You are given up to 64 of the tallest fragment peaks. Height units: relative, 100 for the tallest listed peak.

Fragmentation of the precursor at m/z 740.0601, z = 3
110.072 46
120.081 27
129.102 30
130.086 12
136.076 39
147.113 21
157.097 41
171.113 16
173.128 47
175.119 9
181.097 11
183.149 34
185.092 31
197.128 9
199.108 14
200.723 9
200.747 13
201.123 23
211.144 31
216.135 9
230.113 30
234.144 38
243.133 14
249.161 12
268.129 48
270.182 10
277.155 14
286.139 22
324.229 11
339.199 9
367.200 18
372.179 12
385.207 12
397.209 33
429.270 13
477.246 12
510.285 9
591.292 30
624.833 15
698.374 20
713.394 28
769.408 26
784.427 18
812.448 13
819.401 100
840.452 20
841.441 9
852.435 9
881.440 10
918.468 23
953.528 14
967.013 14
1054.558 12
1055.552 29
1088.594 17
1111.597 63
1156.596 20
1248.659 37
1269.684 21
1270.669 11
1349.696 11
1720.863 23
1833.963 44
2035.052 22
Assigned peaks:
110.072 Imm-H
129.102 y1-H2O
130.086 y1-NH3
136.076 Imm-Y
147.113 y1
157.097 a2
173.128 internal-TV-CO
185.092 b2
199.108 y3^2
201.123 internal-TV
216.135 y2-H2O
230.113 internal-AAS
234.144 y2
243.133 internal-LE
249.161 internal-LY-CO
268.129 b3-H2O
277.155 internal-LY
286.139 b3
367.200 b4-H2O
372.179 internal-LEE
385.207 b4
397.209 y3
510.285 y4
624.833 y12^2
698.374 y6
769.408 y7
840.452 y8
852.435 y16-NH3^2
953.528 y9
967.013 y18^2
1111.597 y11
1248.659 y12
1349.696 y13
1720.863 y16
1833.963 y17
Best match: SPTVLEELTHGTLAASTLYSK
Certainty: secure, 99%
Modifications: none | Error: +2.5 ppm | Intensity explained: 60% | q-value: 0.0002 | Protein match: Transferrin (Tsf1, Q86PH6) | Protein positions: 643-663 | Organism: Apis mellifera | Precursor neutral mass: 2217.158 Da | Residues whose order the peaks leave open: S1-P2, E6-L8, G11-T12, S16-T17

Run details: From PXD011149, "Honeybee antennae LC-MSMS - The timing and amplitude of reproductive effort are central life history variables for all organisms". The sample comes from Apis mellifera. Digestion enzyme: trypsin. Mass spectrometer: Q Exactive.